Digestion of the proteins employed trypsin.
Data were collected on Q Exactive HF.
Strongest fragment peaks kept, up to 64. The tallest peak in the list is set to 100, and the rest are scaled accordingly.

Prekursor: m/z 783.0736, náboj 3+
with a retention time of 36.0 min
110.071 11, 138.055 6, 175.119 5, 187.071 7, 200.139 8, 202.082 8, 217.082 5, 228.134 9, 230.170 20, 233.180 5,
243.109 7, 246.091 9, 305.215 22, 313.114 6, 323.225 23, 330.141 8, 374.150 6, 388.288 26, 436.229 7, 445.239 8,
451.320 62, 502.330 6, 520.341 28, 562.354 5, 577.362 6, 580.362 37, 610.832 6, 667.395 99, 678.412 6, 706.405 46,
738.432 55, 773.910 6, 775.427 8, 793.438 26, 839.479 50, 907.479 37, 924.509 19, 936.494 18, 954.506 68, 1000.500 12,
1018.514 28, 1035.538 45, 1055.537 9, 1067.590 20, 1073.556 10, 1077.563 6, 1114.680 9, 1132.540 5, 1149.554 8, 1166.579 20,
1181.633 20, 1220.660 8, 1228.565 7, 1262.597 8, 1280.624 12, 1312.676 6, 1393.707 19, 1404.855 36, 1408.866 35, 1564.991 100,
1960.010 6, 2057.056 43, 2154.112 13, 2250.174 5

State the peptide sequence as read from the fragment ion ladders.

The 3+ precursor ion, m/z 783.0736, has neutral mass 2346.199 Da.

y fragments, read from the C-terminus, starting with one water and one proton (19.018):
y1 451.320: +432.302 = K(+304.21)
y2 580.362: +129.042 = E
y3 667.395: +87.033 = S
y4 738.432: +71.037 = A
y5 839.479: +101.047 = T
y6 954.506: +115.027 = D
y7 1067.590: +113.084 = L/I
y8 1181.633: +114.043 = N
y9 1312.676: +131.043 = M
Difference between MH+ and the last y ion: 1034.53 = residues left unassigned

Reading from the N-terminal end, the b series starts at a proton (1.007):
b2 520.341: +519.334 = a gap that could be K(+304.21) + S
b3 577.362: +57.021 = G
b4 706.405: +129.043 = E
b5 793.438: +87.033 = S
b6 907.479: +114.041 = N
b7 1035.538: +128.059 = Q
b8 1166.579: +131.041 = M
b9 1280.624: +114.045 = N
b10 1393.707: +113.083 = L/I

Reading, N- to C-terminus: {519.334}GESNQMNLDTASEK[TMTpro] (unresolved stretches are given as masses). Any L could be I.

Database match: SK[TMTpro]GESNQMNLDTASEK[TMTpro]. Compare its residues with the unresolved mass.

519.334: SK[TMTpro], 519.334 by calculation
The whole peptide comes to 2346.198 Da, against 2346.199 measured.

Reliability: confident
Fragment assignments: y3 at 667.395; y6 at 954.506; y1 at 451.320; y4 at 738.432; y5 at 839.479; b4 at 706.405; b7 at 1035.538; b6 at 907.479; y2 at 580.362; b7-NH3 at 1018.514; b2 at 520.341; b5 at 793.438; cleaved tag at 305.215; y7 at 1067.590; b8 at 1166.579; y8 at 1181.633; b10 at 1393.707; y6-H2O at 936.494; b9 at 1280.624; internal MN at 246.091; internal NL at 228.134; internal SNQ at 330.141; b8-NH3 at 1149.554; b6-H2O²⁺ at 445.239; internal NL-CO at 200.139; b5-H2O at 775.427; internal SN at 202.082; internal NQ at 243.109; internal GE at 187.071; y9 at 1312.676; b2-H2O at 502.330; b3 at 577.362; a4 at 678.412; internal NQM at 374.150; y2-H2O at 562.354; internal ES at 217.082